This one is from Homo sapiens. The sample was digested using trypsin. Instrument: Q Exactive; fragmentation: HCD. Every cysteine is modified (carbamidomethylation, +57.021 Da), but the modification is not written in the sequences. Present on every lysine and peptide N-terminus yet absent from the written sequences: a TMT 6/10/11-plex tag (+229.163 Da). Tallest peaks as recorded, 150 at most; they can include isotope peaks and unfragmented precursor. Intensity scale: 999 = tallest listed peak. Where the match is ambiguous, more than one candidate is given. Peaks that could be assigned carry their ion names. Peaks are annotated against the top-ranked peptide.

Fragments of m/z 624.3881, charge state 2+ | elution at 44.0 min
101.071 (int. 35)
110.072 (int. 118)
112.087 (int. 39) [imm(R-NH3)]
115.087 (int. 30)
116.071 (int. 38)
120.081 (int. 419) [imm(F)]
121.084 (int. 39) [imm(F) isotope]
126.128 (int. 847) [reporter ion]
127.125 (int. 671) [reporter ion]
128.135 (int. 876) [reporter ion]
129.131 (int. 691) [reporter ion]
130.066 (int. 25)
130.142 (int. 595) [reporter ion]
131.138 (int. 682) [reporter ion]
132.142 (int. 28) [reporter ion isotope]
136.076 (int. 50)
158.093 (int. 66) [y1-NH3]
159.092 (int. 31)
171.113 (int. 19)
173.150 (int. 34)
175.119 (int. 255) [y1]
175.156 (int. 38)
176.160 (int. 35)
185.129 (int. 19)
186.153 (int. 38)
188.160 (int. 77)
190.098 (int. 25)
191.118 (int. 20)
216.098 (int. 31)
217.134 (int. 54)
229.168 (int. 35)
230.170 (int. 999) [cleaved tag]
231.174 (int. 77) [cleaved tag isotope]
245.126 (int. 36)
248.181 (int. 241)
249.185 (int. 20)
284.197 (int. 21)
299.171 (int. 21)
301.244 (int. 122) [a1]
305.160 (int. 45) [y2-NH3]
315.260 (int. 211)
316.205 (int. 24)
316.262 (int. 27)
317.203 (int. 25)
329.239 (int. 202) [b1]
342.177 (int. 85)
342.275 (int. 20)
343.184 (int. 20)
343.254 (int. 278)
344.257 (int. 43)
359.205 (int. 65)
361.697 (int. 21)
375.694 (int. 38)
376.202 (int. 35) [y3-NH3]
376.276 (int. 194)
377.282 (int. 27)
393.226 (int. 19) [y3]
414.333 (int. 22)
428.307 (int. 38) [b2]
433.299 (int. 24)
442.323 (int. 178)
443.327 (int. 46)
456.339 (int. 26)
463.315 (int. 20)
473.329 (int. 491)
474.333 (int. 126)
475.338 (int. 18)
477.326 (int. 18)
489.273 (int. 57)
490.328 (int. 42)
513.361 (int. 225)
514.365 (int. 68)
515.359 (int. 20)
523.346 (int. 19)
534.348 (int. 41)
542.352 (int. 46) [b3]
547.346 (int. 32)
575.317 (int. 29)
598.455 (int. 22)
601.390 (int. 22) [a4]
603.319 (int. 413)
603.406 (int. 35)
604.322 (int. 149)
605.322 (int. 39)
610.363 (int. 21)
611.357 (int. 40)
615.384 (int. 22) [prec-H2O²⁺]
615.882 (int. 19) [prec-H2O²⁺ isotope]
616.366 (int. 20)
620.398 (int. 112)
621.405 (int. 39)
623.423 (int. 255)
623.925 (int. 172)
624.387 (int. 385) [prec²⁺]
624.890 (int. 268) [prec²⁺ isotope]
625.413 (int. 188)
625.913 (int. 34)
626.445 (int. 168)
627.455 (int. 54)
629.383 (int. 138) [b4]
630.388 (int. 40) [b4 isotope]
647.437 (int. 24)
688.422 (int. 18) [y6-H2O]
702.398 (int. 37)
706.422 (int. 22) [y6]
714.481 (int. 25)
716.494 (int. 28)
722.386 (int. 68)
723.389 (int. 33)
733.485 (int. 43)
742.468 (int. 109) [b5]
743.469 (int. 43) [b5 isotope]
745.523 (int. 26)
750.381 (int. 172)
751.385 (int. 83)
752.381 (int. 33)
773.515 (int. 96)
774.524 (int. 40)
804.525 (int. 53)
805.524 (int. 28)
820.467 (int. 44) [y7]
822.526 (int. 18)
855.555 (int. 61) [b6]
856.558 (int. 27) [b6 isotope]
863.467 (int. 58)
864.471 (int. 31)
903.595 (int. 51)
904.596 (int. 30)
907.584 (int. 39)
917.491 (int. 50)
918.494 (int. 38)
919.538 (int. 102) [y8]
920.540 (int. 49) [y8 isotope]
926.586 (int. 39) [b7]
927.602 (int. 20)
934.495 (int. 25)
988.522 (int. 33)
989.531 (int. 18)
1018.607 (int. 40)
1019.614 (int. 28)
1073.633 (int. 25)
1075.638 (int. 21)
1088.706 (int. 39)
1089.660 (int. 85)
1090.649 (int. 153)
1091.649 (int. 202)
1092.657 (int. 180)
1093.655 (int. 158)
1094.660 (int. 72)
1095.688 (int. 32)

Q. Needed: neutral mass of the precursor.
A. Multiplying (m/z − 1.00728) by 2 gives a neutral mass of 1246.762 Da.

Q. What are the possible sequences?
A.
  VVNSILAFR [high]

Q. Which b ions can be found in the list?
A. b1, b2, b3, b4, b5, b6 and b7.

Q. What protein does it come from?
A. Aminoacylase-1 (ACY1, Q03154), residues 222 to 230.

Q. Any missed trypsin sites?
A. No.